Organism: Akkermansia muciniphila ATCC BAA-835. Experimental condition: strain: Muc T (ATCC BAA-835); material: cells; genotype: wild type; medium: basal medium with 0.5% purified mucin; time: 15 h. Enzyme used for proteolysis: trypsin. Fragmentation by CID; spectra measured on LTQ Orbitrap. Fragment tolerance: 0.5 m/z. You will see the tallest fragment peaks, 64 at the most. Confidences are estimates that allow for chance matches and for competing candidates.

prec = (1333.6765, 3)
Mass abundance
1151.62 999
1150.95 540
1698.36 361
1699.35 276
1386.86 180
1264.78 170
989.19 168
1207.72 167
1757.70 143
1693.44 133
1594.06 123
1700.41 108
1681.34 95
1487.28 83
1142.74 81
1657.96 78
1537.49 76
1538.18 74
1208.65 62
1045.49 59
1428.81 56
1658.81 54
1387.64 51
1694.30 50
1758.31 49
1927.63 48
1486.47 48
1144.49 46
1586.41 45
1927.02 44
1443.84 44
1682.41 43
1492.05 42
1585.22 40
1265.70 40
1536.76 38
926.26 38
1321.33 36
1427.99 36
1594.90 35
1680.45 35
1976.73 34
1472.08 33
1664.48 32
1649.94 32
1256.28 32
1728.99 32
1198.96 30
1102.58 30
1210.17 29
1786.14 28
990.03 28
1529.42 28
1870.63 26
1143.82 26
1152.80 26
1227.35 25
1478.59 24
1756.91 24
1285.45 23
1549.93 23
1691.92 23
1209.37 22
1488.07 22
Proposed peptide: VAEENAAQLTSLLMNIPNLPHLEC[Carbamidomethyl]PVGADETANPEIK
Estimated confidence: very likely
PTMs: carbamidomethylation on C24; Formula: C172H280N46O59S2; Monoisotopic mass: 3997.9765 Da; Explained intensity: 37%; Cleavages seen: 18 of 36; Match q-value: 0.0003; Protein match: Serine--tRNA ligase (serS, B2UPP6); Residues: 90-126; Protein's organism: Akkermansia muciniphila; Measured neutral mass: 3998.008 Da
Assignments: y18++ (989.19), y19++ (1045.49), y20++ (1102.58), y11+ (1144.49), y21++ (1150.95), y22++ (1207.72), y23++ (1264.78), y25++ (1386.86), y28++ (1537.49), b29++ (1549.93), y29++ (1594.06), y30++ (1657.96), y31++ (1693.44), y32++ (1728.99), b33++ (1757.70), y33++ (1786.14), b35++ (1870.63), b36++ (1927.02)